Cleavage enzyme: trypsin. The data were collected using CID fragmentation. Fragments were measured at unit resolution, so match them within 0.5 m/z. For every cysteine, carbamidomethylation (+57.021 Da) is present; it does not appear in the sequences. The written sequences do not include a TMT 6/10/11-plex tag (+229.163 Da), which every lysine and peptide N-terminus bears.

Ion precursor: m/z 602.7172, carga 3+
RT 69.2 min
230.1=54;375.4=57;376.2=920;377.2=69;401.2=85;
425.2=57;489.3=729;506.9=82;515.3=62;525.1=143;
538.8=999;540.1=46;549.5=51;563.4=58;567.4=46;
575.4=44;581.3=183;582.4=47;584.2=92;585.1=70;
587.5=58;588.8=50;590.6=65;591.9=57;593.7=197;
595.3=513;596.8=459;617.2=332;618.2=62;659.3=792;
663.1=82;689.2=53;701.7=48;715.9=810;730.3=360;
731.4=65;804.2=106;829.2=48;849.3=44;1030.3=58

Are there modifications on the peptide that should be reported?
The answer is no.

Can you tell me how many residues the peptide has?
Peptide length = 11 residues.

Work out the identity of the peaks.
{"y1": 376.2, "y2": 489.3, "y3": 617.2, "y4": 730.3, "b5": 849.3, "b5++": 425.2, "b7++": 538.8, "b8++": 595.3, "b9++": 659.3, "b10++": 715.9, "p-H2O+++": 596.8, "y1 isotope": 377.2, "y3 isotope": 618.2, "y4 isotope": 731.4}

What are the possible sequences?
#1 QHILQQVLQLK | 99%